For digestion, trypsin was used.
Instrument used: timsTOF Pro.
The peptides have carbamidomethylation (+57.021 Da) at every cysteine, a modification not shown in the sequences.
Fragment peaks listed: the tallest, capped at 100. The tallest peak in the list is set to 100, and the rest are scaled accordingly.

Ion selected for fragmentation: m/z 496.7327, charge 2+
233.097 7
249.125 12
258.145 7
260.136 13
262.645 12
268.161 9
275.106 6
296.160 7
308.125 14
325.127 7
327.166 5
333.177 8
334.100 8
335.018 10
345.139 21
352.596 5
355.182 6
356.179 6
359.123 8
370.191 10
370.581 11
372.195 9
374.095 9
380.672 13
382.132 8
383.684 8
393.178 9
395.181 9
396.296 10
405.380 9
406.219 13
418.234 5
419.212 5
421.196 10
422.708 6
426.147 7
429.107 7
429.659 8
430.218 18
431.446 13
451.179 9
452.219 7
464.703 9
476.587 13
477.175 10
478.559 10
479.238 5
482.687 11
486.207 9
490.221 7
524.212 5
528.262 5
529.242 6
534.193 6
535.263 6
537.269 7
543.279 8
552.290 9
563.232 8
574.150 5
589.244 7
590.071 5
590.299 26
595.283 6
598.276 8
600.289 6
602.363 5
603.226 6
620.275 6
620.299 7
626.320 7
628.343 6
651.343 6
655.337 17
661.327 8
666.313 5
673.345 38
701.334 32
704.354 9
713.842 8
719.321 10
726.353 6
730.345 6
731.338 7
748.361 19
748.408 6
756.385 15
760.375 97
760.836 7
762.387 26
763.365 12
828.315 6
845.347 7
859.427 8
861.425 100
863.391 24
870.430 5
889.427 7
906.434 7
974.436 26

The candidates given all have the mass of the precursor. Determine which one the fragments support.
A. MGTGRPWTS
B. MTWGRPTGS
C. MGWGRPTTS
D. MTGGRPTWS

The answer is D. The matched b and y ions number 4 for A, 3 for B, 1 for C and 7 for D.

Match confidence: highly likely, 95%
Fragment annotation: 393.178 is y3, 490.221 is y4, 760.375 is y7, 861.425 is y8, 233.097 is b2, 600.289 is b6, 701.334 is b7, 422.708 is y8-NH3++, 486.207 is b5-NH3, 673.345 is a7